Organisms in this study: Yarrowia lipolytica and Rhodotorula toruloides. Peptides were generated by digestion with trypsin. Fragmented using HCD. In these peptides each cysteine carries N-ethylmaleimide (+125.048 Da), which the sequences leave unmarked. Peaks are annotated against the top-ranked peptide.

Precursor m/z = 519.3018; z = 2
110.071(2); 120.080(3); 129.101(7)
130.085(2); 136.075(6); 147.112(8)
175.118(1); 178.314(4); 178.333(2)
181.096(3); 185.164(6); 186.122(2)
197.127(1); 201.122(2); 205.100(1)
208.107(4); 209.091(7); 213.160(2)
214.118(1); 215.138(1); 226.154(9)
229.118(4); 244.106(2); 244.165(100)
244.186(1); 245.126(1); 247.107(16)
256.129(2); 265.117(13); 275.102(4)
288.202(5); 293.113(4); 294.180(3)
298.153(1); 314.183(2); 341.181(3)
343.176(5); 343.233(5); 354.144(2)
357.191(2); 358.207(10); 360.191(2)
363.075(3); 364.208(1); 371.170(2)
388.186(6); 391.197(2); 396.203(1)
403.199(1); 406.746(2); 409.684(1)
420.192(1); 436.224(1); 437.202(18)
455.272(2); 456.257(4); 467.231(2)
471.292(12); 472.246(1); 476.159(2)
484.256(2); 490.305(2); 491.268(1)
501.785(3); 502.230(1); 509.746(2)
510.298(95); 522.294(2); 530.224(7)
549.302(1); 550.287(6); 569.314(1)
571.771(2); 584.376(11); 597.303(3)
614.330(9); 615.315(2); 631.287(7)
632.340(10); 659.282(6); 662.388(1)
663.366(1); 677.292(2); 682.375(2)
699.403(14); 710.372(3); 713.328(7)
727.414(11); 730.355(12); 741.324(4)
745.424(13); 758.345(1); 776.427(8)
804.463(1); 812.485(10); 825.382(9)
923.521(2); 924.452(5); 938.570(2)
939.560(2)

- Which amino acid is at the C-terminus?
  K, lysine.

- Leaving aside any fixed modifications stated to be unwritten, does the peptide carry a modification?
  Modifications to report: none.

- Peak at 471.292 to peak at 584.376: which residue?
  That is a gap of 113.084, so it matches leucine or isoleucine (L/I) (residue mass 113.084).

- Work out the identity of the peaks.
  147.112 (y1); 244.165 (y2); 358.207 (y3); 471.292 (y4); 584.376 (y5); 699.403 (y6); 812.485 (y7); 406.746 (y7++); 455.272 (y8++); 129.101 (y1-H2O); 130.085 (y1-NH3); 226.154 (y2-H2O); 341.181 (y3-NH3); 682.375 (y6-NH3); 208.107 (b2-H2O); 209.091 (b2-NH3); 437.202 (b4-NH3); 549.302 (b5-H2O); 550.287 (b5-NH3); 662.388 (b6-H2O); 663.366 (b6-NH3); 776.427 (b7-H2O); 510.298 (precursor-H2O++); 201.122 (int. LD-CO); 229.118 (int. LD)

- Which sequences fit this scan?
  - QPLDLLNPK	0.99

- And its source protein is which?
  tRNA binding protein (Rt10032_c03g1340, A0A511KAC0, Rhodotorula toruloides), residues 379 to 387; it is shared, with other genes numbering 2.

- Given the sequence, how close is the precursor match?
  Error -2.5 ppm vs. calculated m/z 519.3031.